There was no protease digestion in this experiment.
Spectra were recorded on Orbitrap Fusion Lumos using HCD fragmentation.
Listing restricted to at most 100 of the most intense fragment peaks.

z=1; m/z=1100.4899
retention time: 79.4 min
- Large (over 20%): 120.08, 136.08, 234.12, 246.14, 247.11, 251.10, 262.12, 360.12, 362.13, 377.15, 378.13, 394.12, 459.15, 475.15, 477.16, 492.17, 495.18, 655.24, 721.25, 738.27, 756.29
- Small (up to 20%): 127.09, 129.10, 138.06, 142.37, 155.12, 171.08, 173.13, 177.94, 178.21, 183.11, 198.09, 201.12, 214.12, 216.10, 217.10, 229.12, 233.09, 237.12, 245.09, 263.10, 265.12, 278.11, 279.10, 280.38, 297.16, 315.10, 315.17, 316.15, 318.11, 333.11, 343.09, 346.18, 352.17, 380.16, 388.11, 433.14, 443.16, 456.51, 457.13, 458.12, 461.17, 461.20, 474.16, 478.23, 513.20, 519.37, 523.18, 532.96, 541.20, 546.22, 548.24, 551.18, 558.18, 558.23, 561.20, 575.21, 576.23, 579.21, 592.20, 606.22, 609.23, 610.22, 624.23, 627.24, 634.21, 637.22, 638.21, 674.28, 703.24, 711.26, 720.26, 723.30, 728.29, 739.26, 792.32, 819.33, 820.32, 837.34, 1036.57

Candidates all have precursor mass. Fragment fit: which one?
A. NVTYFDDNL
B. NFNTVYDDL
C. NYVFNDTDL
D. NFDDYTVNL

NFDDYTVNL, candidate D. b and y ions matched in the spectrum: 4 for A, 1 for B, 1 for C and 6 for D.

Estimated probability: 0.99
Matched peaks: 234.12 [a2], 492.17 [b4], 262.12 [b2], 136.08 [immonium Y], 378.13 [internal FDD], 738.27 [b6-H2O], 377.15 [b3], 475.15 [b4-NH3], 655.24 [b5], 246.14 [y2], 120.08 [immonium F], 756.29 [b6], 394.12 [internal DDY], 474.16 [b4-H2O], 627.24 [a5], 837.34 [b7-H2O], 297.16 [internal TVN-H2O], 728.29 [a6], 315.17 [internal TVN], 739.26 [b6-NH3], 638.21 [b5-NH3], 637.22 [b5-H2O], 541.20 [internal FDDY], 478.23 [internal YTVN]